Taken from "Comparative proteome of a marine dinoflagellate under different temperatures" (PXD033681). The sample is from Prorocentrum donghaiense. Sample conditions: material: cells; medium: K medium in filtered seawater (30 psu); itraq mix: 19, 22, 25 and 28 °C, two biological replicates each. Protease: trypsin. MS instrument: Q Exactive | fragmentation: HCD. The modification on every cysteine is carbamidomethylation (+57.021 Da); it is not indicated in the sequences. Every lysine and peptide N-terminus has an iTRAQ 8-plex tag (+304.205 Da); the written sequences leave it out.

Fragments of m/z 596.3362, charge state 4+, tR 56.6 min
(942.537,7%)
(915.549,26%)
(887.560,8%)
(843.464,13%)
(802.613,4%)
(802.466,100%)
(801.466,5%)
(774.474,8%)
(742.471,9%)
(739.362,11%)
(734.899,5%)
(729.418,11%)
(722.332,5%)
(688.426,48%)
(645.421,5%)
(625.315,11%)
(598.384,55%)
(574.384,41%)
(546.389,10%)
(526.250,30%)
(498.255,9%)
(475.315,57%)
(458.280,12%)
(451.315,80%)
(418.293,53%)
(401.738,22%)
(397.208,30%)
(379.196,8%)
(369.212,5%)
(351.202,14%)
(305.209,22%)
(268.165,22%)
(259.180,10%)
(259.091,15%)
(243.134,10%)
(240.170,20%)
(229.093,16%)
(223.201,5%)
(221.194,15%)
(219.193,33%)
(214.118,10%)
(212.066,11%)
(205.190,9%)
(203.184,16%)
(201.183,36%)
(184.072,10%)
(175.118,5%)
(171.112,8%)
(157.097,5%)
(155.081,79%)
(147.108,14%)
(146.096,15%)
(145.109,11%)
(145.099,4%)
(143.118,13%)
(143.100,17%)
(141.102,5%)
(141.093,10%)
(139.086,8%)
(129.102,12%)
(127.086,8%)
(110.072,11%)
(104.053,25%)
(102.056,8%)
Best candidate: LGVNNIPGIEEVNMFK
Reliability: 99%
PTMs: only the fixed ones
Molecular formula: C93[13C]14H176N26[15N]2O30S
Monoisotopic mass: 2381.3238 Da
Share of listed intensity explained: 69%
Cleavages seen: 11 of 15
Source protein: Nascent polypeptide-associated complex subunit beta (PCOR1329_LOCUS74879, A0ABN9XA52)
Protein positions: 65-80
Precursor neutral mass: 2381.316 Da
Peak annotations: 451.315 [y1], 598.384 [y2], 729.418 [y3], 843.464 [y4], 942.537 [y5], 418.293 [b1], 475.315 [b2], 574.384 [b3], 688.426 [b4], 802.466 [b5], 915.549 [b6], 546.389 [a3], 774.474 [a5], 887.560 [a6], 127.086 [internal-PG-28], 129.102 [internal-GV-28], 143.118 [internal-GI-28], 155.081 [internal-PG], 157.097 [internal-GV], 171.112 [internal-GI], 214.118 [internal-VN], 229.093 [internal-NN], 243.134 [internal-IE], 259.091 [internal-EE], 268.165 [internal-IPG], 397.208 [internal-PGIE], 526.250 [internal-PGIEE], 625.315 [internal-PGIEEV], 102.056 [imm E], 104.053 [imm M], 305.209 [intact tag]